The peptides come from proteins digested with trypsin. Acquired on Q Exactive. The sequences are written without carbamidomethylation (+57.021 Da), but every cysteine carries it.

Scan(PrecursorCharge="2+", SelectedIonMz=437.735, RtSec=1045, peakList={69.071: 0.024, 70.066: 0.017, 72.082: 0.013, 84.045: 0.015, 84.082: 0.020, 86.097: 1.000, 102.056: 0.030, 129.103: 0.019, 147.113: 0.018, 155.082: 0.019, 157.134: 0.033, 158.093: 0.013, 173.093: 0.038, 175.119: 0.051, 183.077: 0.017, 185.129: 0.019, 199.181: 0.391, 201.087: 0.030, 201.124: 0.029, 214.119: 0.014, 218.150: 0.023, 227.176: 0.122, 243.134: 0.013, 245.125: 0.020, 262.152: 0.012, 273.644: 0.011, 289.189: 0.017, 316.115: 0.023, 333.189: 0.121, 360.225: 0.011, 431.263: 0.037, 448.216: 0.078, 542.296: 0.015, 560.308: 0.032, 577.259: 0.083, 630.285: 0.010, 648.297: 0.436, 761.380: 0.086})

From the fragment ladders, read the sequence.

The neutral mass of the precursor (m/z 437.735, 2+) is 873.455 Da.

Beginning at water plus a proton (19.018), read the y ions from the C-terminus:
y1 175.119: +156.101 = R
y2 262.152: +87.033 = S
y3 333.189: +71.037 = A
y4 448.216: +115.027 = D
y5 577.259: +129.043 = E
y6 648.297: +71.038 = A
y7 761.380: +113.083 = L/I
The gap from the last y ion to the whole peptide (MH+) is 113.08, which corresponds to L/I

With a calculated mass of 873.456 Da, ILAEDASR is the matched peptide. The masses do not tell L from I, so that choice is not read from the ladders.

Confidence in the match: confident, 99%
Ions assigned: y1 (175.119), y2 (262.152), y3 (333.189), y4 (448.216), y5 (577.259), y6 (648.297), y7 (761.380), b2 (227.176), y1-NH3 (158.093), y2-NH3 (245.125), y6-H2O (630.285), a2 (199.181), internal LA-CO (157.134), internal AE-CO (173.093), internal AE-H2O (183.077), internal LA (185.129), internal AE (201.087), internal AED (316.115), E-H2O immonium (84.045), L/I immonium (86.097), E immonium (102.056)